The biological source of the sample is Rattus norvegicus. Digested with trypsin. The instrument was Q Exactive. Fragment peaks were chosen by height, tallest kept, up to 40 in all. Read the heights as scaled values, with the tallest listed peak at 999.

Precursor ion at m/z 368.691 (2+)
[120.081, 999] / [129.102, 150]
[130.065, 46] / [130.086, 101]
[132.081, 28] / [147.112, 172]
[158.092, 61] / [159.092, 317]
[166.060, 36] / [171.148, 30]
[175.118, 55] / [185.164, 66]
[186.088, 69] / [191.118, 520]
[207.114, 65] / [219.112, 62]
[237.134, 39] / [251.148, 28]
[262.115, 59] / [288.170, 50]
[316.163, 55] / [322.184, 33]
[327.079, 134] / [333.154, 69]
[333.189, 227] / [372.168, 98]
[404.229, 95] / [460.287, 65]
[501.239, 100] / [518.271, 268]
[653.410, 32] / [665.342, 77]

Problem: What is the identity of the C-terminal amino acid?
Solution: Arginine (R).

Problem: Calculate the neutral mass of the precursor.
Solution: 735.367 Da [(m/z − 1.00728) × 2].

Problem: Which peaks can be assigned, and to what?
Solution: imm. F (120.08) | y4 (404.23) | y6 (665.34) | b2 (186.09) | b3 (333.15) | a2 (158.09) | y1 (175.12)

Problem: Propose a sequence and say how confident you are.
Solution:
1. ANFSAAR - 85%
2. ANFASAR - 5%